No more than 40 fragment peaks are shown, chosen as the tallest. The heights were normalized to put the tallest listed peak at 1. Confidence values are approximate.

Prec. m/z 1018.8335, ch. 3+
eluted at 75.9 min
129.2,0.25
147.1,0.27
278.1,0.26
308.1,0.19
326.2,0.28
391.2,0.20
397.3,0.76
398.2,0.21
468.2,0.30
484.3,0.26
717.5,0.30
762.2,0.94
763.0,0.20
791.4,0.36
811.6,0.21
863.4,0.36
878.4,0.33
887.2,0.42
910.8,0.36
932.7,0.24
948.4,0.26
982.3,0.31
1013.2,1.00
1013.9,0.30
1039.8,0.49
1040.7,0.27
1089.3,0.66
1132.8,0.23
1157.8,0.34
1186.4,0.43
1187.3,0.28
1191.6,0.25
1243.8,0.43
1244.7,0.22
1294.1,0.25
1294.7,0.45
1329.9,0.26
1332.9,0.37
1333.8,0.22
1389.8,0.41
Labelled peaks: y1-H2O 129.2, y1 147.1, y2 278.1, b3-H2O 308.1, b3 326.2, y3 391.2, b4 397.3, b4 iso1 398.2, b5 468.2, y7²⁺ 484.3, b14²⁺ 717.5, y12²⁺ 762.2, b22³⁺ or y20³⁺ 791.4, y13²⁺ 811.6, y22³⁺ 863.4, b9 878.4, y23³⁺ 887.2, y24³⁺ 910.8, y15²⁺ 932.7, y25³⁺ 948.4, y16²⁺ 982.3, prec-H2O³⁺ 1013.2, y17²⁺ 1039.8, y18²⁺ 1089.3, y19²⁺ 1157.8, y20²⁺ 1186.4, b12 1191.6, y21²⁺ 1243.8, y22²⁺ 1294.1, y23²⁺ 1329.9, b24²⁺ 1332.9
Interpretation: [Gln->pyro-Glu]-QTLAATDGHVDVNQVPETLDRQYELMK
Match confidence: firm
Competing matches: none
Modified residues: cyclisation to pyroglutamate on the N-terminus; Chemical formula: C131H208N36O46S; Monoisotopic mass: 3053.4764 Da; Mass error: +0.7 ppm; Matched intensity: 82%; Species: Mus musculus; Measured neutral mass: 3053.479 Da; Order not shown by the fragments: Q1-T2, N13-Q14, P16-D20, R21-E24

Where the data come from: Taxonomy: Mus musculus. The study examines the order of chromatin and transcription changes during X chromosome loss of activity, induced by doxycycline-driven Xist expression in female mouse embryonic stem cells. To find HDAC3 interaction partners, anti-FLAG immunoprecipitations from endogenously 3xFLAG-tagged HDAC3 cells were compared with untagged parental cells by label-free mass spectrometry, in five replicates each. Recorded for this sample: strain: TX1072 female embryonic stem cell line or derived clone; material: embryonic stem cell nuclear extract; extract: anti-FLAG immunoprecipitation, on-bead digest. Proteins were cut into peptides with trypsin. Acquisition details: instrument Orbitrap Fusion, fragmentation HCD. The fragment scans are low resolution (about ±0.5 m/z).